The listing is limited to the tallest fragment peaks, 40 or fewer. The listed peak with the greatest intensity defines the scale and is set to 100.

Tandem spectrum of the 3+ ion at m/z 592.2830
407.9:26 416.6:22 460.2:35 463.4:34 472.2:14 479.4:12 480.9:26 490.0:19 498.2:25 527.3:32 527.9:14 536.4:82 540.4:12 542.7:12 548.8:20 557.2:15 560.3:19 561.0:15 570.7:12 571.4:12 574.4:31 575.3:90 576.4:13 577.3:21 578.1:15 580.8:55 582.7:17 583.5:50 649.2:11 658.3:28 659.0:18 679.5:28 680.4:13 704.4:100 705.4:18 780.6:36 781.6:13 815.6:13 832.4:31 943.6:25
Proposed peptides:
#1 LDHITVTYQEDGNNR | very strong
Molecular formula: C74H115N23O28
Error: -0.6 ppm
Explained intensity: 56%
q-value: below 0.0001
Organism: Staphylococcus aureus
Measured neutral mass: 1773.827 Da
Fragment annotation: 416.6: y7^2 | 460.2: y4 | 463.4: b8-H2O^2 | 479.4: b4 | 498.2: y8^2 | 536.4: b9^2 | 548.8: y9^2 | 575.3: y5 | 576.4: y5+i | 658.3: b11^2 | 679.5: b6 | 680.4: b6+i | 704.4: y6 | 780.6: b7 | 781.6: b7+i | 832.4: y7 | 943.6: b8

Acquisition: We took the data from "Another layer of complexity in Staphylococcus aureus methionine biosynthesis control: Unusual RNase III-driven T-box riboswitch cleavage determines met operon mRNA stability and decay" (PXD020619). Species sampled: Staphylococcus aureus subsp. aureus str. Newman. Experimental condition: strain: Newman; material: cells; medium: chemically defined medium without methionine; treatment: methionine addition after methionine deprivation; dose: 10 mM methionine; time: 60 min after methionine addition; method: Orbitrap Elite, label-free. Digest: trypsin. Precursor fragmentation: CID. Low-resolution MS/MS; allow 0.5 m/z on fragment masses.